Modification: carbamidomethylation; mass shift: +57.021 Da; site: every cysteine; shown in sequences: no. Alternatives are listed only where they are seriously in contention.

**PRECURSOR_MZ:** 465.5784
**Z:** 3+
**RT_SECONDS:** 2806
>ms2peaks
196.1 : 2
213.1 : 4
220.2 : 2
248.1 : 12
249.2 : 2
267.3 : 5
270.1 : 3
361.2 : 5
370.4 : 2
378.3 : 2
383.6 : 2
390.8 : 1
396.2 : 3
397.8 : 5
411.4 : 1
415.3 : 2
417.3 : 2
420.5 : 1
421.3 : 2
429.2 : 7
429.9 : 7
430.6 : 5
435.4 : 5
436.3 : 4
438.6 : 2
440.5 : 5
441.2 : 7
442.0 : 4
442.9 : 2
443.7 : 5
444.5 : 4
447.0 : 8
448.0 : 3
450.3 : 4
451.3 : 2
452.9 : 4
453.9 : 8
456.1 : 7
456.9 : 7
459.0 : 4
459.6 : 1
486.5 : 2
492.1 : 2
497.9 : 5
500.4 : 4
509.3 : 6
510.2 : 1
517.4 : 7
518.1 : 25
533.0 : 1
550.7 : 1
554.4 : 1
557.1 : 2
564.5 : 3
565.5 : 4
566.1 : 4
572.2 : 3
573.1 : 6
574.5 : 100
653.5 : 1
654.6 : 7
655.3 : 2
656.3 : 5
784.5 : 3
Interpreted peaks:
  267.3 y2 +NK[Label:13C(6)]
  396.2 y3 +E
  656.3 y5 +FI
  784.5 y6 +Q
  518.1 y8^2 +LH
  574.5 y9^2 +L
  248.1 b2 +SC
  361.2 b3 +L
Candidate: SCLLHQFIENK[Label:13C(6)] (0.99)
Mods: a heavy SILAC label on K11
Molecular formula: C55[13C]6H97N17O18S
Monoisotopic mass: 1393.7119 Da
Mass error: +1.0 ppm
Intensity explained: 44%
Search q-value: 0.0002
Species: Mus musculus
Precursor neutral mass: 1393.713 Da
Residues the ladder does not order: S1-C2, L4-H5, F7-I8, N10-K11

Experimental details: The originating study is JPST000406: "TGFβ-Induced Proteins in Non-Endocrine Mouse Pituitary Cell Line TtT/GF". This one is from Mus musculus. Recorded for this sample: strain: TtT/GF; material: cultured cells; silac mix: vehicle (light) and TGFβ (heavy); fraction: fraction 14. Digestion was done with trypsin. MS/MS acquired on LTQ Orbitrap. The fragment scans are low resolution (about ±0.5 m/z).